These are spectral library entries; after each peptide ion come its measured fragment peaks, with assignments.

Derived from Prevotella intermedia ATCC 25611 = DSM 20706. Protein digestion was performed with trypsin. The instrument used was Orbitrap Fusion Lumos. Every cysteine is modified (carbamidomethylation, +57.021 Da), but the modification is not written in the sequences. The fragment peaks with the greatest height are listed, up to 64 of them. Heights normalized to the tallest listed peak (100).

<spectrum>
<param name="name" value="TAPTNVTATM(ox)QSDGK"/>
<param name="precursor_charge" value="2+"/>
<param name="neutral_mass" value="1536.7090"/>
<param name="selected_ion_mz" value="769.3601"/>
<peak_list>
  <peak MZ="100.21" relInt="5"/>
  <peak MZ="115.26" relInt="5"/>
  <peak MZ="133.40" relInt="7"/>
  <peak MZ="145.10" relInt="20" label="a2"/>
  <peak MZ="145.91" relInt="7"/>
  <peak MZ="148.87" relInt="7"/>
  <peak MZ="148.88" relInt="8"/>
  <peak MZ="148.89" relInt="10"/>
  <peak MZ="148.89" relInt="9"/>
  <peak MZ="148.90" relInt="16"/>
  <peak MZ="148.91" relInt="28"/>
  <peak MZ="148.93" relInt="78"/>
  <peak MZ="148.93" relInt="40"/>
  <peak MZ="148.94" relInt="21"/>
  <peak MZ="148.95" relInt="13"/>
  <peak MZ="148.96" relInt="9"/>
  <peak MZ="148.97" relInt="10"/>
  <peak MZ="148.98" relInt="7"/>
  <peak MZ="171.11" relInt="23"/>
  <peak MZ="195.65" relInt="8"/>
  <peak MZ="198.44" relInt="8"/>
  <peak MZ="199.11" relInt="23"/>
  <peak MZ="199.26" relInt="8"/>
  <peak MZ="204.13" relInt="16" label="y2"/>
  <peak MZ="206.96" relInt="7"/>
  <peak MZ="295.14" relInt="16" label="int PTN-18"/>
  <peak MZ="313.15" relInt="37" label="int PTN"/>
  <peak MZ="342.49" relInt="8"/>
  <peak MZ="384.22" relInt="21"/>
  <peak MZ="412.22" relInt="38" label="int PTNV"/>
  <peak MZ="548.29" relInt="9"/>
  <peak MZ="617.29" relInt="9" label="y6-64"/>
  <peak MZ="651.32" relInt="20" label="y13-64(2+)"/>
  <peak MZ="674.31" relInt="13" label="y13-18(2+)"/>
  <peak MZ="674.81" relInt="18" label="y13-17(2+)"/>
  <peak MZ="681.28" relInt="16" label="y6"/>
  <peak MZ="683.32" relInt="55" label="y13(2+)"/>
  <peak MZ="782.33" relInt="17" label="y7"/>
  <peak MZ="800.28" relInt="9"/>
  <peak MZ="853.37" relInt="31" label="y8"/>
  <peak MZ="890.42" relInt="49" label="y9-64"/>
  <peak MZ="954.42" relInt="100" label="y9"/>
  <peak MZ="989.48" relInt="17" label="y10-64"/>
  <peak MZ="1053.48" relInt="28" label="y10"/>
  <peak MZ="1167.53" relInt="27" label="y11"/>
  <peak MZ="1268.58" relInt="14" label="y12"/>
  <peak MZ="1279.55" relInt="12"/>
  <peak MZ="1365.63" relInt="11" label="y13"/>
</peak_list>
</spectrum>
How sure: near certain

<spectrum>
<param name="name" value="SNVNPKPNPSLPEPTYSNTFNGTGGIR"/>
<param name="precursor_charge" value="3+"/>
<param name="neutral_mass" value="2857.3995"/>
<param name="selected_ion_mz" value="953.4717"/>
<peak_list>
  <peak MZ="136.08" relInt="10" label="imm(Y)"/>
  <peak MZ="171.11" relInt="15" label="int GI"/>
  <peak MZ="175.12" relInt="12" label="y1"/>
  <peak MZ="178.25" relInt="12"/>
  <peak MZ="181.10" relInt="12" label="int PT-18"/>
  <peak MZ="199.11" relInt="49" label="int PT"/>
  <peak MZ="202.08" relInt="49" label="b2"/>
  <peak MZ="212.10" relInt="12" label="int NP"/>
  <peak MZ="214.12" relInt="9" label="int NV"/>
  <peak MZ="226.15" relInt="30" label="int PK"/>
  <peak MZ="227.10" relInt="35" label="int PE"/>
  <peak MZ="273.15" relInt="7" label="a3"/>
  <peak MZ="301.15" relInt="20" label="b3"/>
  <peak MZ="344.16" relInt="10" label="int PTY-18"/>
  <peak MZ="345.22" relInt="7" label="y3"/>
  <peak MZ="362.17" relInt="10" label="int PTY"/>
  <peak MZ="402.25" relInt="11" label="y4"/>
  <peak MZ="407.19" relInt="7"/>
  <peak MZ="415.19" relInt="13" label="b4"/>
  <peak MZ="425.20" relInt="8" label="int PEPT"/>
  <peak MZ="491.26" relInt="12"/>
  <peak MZ="509.26" relInt="20" label="b10-18(2+)"/>
  <peak MZ="524.28" relInt="7"/>
  <peak MZ="560.31" relInt="11" label="y6"/>
  <peak MZ="603.32" relInt="14"/>
  <peak MZ="674.36" relInt="30" label="y7"/>
  <peak MZ="706.42" relInt="8"/>
  <peak MZ="716.41" relInt="9"/>
  <peak MZ="717.36" relInt="9"/>
  <peak MZ="733.85" relInt="8" label="y14-18(2+)"/>
  <peak MZ="734.35" relInt="15" label="y14-17(2+)"/>
  <peak MZ="734.42" relInt="42"/>
  <peak MZ="734.85" relInt="15" label="y14-17(2+) M+1"/>
  <peak MZ="742.86" relInt="43" label="y14(2+)"/>
  <peak MZ="743.36" relInt="47" label="y14(2+) M+1"/>
  <peak MZ="821.42" relInt="46" label="y8"/>
  <peak MZ="846.90" relInt="8" label="y16-18(2+)"/>
  <peak MZ="848.46" relInt="19"/>
  <peak MZ="851.44" relInt="20" label="b8"/>
  <peak MZ="856.41" relInt="13"/>
  <peak MZ="880.50" relInt="7"/>
  <peak MZ="922.47" relInt="24" label="y9"/>
  <peak MZ="960.52" relInt="15"/>
  <peak MZ="1017.51" relInt="14" label="b10-18"/>
  <peak MZ="1019.49" relInt="9" label="b19(2+)"/>
  <peak MZ="1035.52" relInt="13" label="b10"/>
  <peak MZ="1036.52" relInt="38" label="y10"/>
  <peak MZ="1106.52" relInt="17" label="y11-17"/>
  <peak MZ="1120.61" relInt="13" label="a11"/>
  <peak MZ="1123.55" relInt="69" label="y11"/>
  <peak MZ="1130.58" relInt="7"/>
  <peak MZ="1131.58" relInt="19" label="b11-17"/>
  <peak MZ="1148.60" relInt="49" label="b11"/>
  <peak MZ="1249.60" relInt="14"/>
  <peak MZ="1269.58" relInt="7" label="y12-17"/>
  <peak MZ="1286.61" relInt="40" label="y12"/>
  <peak MZ="1374.70" relInt="18" label="b13"/>
  <peak MZ="1387.66" relInt="14" label="y13"/>
  <peak MZ="1467.70" relInt="11" label="y14-17"/>
  <peak MZ="1468.68" relInt="13"/>
  <peak MZ="1484.71" relInt="100" label="y14"/>
  <peak MZ="1613.74" relInt="11" label="y15"/>
  <peak MZ="1710.80" relInt="58" label="y16"/>
  <peak MZ="1895.98" relInt="6"/>
</peak_list>
</spectrum>
How sure: near certain

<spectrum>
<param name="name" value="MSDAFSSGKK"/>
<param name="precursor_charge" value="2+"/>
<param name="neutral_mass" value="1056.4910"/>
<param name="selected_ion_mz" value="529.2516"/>
<peak_list>
  <peak MZ="84.08" relInt="15" label="imm(K-17)"/>
  <peak MZ="104.05" relInt="5"/>
  <peak MZ="104.05" relInt="100" label="imm(M)"/>
  <peak MZ="105.30" relInt="3"/>
  <peak MZ="121.08" relInt="3"/>
  <peak MZ="126.35" relInt="4"/>
  <peak MZ="129.10" relInt="28" label="y1-18"/>
  <peak MZ="139.80" relInt="4"/>
  <peak MZ="146.06" relInt="16"/>
  <peak MZ="146.58" relInt="4"/>
  <peak MZ="147.11" relInt="8" label="y1"/>
  <peak MZ="175.12" relInt="6"/>
  <peak MZ="178.25" relInt="9"/>
  <peak MZ="186.12" relInt="7" label="int GK"/>
  <peak MZ="191.09" relInt="46" label="a2"/>
  <peak MZ="201.07" relInt="5" label="b2-18"/>
  <peak MZ="203.07" relInt="4" label="int SD"/>
  <peak MZ="219.08" relInt="26" label="b2"/>
  <peak MZ="274.10" relInt="5" label="int SDA"/>
  <peak MZ="274.19" relInt="10"/>
  <peak MZ="275.21" relInt="5" label="y2"/>
  <peak MZ="299.63" relInt="4"/>
  <peak MZ="316.10" relInt="7" label="b3-18"/>
  <peak MZ="332.23" relInt="6" label="y3"/>
  <peak MZ="334.11" relInt="22" label="b3"/>
  <peak MZ="360.19" relInt="8" label="int SSGK"/>
  <peak MZ="372.02" relInt="4"/>
  <peak MZ="377.15" relInt="4" label="a4"/>
  <peak MZ="405.15" relInt="12" label="b4"/>
  <peak MZ="419.26" relInt="9" label="y4"/>
  <peak MZ="420.22" relInt="9" label="y8(2+)"/>
  <peak MZ="463.74" relInt="17" label="y9(2+)"/>
  <peak MZ="468.73" relInt="5"/>
  <peak MZ="506.30" relInt="27" label="y5"/>
  <peak MZ="508.21" relInt="4"/>
  <peak MZ="519.75" relInt="5"/>
  <peak MZ="520.25" relInt="5" label="prec-18(2+)"/>
  <peak MZ="520.74" relInt="6" label="prec-17(2+)"/>
  <peak MZ="520.79" relInt="7"/>
  <peak MZ="521.29" relInt="9"/>
  <peak MZ="595.11" relInt="4"/>
  <peak MZ="617.33" relInt="4"/>
  <peak MZ="653.37" relInt="39" label="y6"/>
  <peak MZ="703.28" relInt="4"/>
  <peak MZ="724.40" relInt="38" label="y7"/>
  <peak MZ="745.42" relInt="8"/>
  <peak MZ="839.43" relInt="67" label="y8"/>
  <peak MZ="873.48" relInt="5"/>
  <peak MZ="908.45" relInt="7" label="y9-18"/>
  <peak MZ="926.46" relInt="85" label="y9"/>
  <peak MZ="926.56" relInt="5"/>
  <peak MZ="930.51" relInt="28"/>
  <peak MZ="1006.25" relInt="4"/>
</peak_list>
</spectrum>
How sure: near certain